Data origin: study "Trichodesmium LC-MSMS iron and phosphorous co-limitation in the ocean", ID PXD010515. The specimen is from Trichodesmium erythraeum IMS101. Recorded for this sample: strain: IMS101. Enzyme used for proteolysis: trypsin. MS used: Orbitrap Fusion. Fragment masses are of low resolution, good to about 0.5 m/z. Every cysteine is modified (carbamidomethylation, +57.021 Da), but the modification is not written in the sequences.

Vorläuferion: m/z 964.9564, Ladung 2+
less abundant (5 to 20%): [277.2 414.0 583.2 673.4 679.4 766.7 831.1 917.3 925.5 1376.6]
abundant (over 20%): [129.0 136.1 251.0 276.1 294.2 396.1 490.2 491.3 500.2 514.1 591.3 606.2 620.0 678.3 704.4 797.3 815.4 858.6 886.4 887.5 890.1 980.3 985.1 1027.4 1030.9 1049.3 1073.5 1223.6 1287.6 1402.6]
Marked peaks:
y4 490.2
b3-H2O 396.1
y13 1402.6
b2 251.0
y2 294.2
y7 815.4
y5 591.3
y6 678.3
y4 isotope 491.3
y8 886.4
y1-H2O 129.0
y2-H2O 276.1
y12 1287.6
y7-H2O 797.3
b3 414.0
y15-H2O²⁺ 831.1
Match: YSYLN(deam)NTGEAHSTPVFK
Match probability: 75%
Also possible: YSYLNN(deam)TGEAHSTPVFK [5%]
These differ only in where the modification sits.
Taxon: Trichodesmium erythraeum